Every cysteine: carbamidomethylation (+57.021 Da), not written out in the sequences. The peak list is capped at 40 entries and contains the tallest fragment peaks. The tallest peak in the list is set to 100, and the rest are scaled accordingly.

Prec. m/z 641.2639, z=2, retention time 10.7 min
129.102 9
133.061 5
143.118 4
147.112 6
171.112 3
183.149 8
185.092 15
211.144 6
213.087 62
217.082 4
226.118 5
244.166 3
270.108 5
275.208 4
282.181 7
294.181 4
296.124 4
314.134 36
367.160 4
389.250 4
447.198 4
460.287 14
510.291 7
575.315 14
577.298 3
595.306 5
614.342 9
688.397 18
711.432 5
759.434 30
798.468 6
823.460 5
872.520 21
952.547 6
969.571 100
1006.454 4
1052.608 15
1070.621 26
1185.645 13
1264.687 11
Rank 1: DCGEDWFQPK
Probability: 0.90
Could also be: none found
Mods: only the fixed ones
Calculated monoisotopic mass: 1280.5132 Da
Error: +0.0 ppm
Share of listed intensity explained: 4%
Bonds covered: 3 of 9
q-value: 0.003
Observed mass: 1280.513 Da
Residues whose order the peaks leave open: D1-C2, G3-Q8
Ions assigned: 147.112 y1 | 244.166 y2 | 1006.454 y8 | 129.102 y1-H2O

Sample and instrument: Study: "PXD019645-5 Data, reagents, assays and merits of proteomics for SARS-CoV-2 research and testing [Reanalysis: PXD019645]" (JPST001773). The protein sample was treated with trypsin for digestion. Source instrument: Orbitrap Fusion Lumos.